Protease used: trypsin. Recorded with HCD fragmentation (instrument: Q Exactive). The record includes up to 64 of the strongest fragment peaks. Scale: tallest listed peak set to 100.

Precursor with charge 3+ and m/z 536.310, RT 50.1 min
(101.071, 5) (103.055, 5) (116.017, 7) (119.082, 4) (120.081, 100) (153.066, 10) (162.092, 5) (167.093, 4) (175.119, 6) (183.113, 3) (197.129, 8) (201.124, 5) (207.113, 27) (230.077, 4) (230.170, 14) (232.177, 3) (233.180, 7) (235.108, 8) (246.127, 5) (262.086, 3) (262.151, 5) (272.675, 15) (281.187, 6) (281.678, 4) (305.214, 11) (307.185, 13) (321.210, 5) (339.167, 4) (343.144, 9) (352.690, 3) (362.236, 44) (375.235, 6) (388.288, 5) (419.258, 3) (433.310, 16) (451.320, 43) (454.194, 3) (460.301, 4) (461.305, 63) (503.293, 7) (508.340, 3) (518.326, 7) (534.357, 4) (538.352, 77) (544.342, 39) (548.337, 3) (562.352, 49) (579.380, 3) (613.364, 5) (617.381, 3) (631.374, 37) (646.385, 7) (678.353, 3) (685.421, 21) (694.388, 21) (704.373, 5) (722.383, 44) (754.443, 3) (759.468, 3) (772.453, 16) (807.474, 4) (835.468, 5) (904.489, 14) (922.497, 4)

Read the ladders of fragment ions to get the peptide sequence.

Neutral precursor mass: 1605.908 Da, from m/z 536.310 at charge 3+.

The y-ion series, read from the C-terminus, with a start of 19.018 (water plus a proton):
y1 451.320: +432.302 = K(+304.21)
y2 538.352: +87.032 = S
y3 685.421: +147.069 = F
y4 772.453: +87.032 = S
From the end of the y ladder to the whole peptide (MH+): 834.46 = a gap (residues unknown)

The b ions, taken from the N-terminus, build up from a proton (1.007):
b1 362.236: +361.229 = G with the terminal +304.21
b2 461.305: +99.069 = V
b3 562.352: +101.047 = T
b4 722.383: +160.031 = C(+57.02)
b5 835.468: +113.085 = L/I
b6 922.497: +87.029 = S
Mass difference, last b ion to MH+ minus H2O: 666.41 = a gap (residues unknown)

The matched sequence, (+304.21)-GVTC(+57.02)LSFSK(+304.21), has a theoretical mass of 1605.905 Da. These steps cannot tell L from I.

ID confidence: near certain
Fragment ions: 451.32 -> y1 | 538.35 -> y2 | 685.42 -> y3 | 772.45 -> y4 | 362.24 -> b1 | 461.31 -> b2 | 562.35 -> b3 | 722.38 -> b4 | 835.47 -> b5 | 922.50 -> b6 | 754.44 -> y4-H2O | 544.34 -> b3-H2O | 704.37 -> b4-H2O | 904.49 -> b6-H2O | 433.31 -> a2 | 534.36 -> a3 | 694.39 -> a4 | 807.47 -> a5 | 183.11 -> internal VT-H2O | 201.12 -> internal VT | 207.11 -> internal SF-CO | 235.11 -> internal SF | 262.09 -> internal TC(+57.02) | 120.08 -> Imm-F | 305.21 -> cleaved tag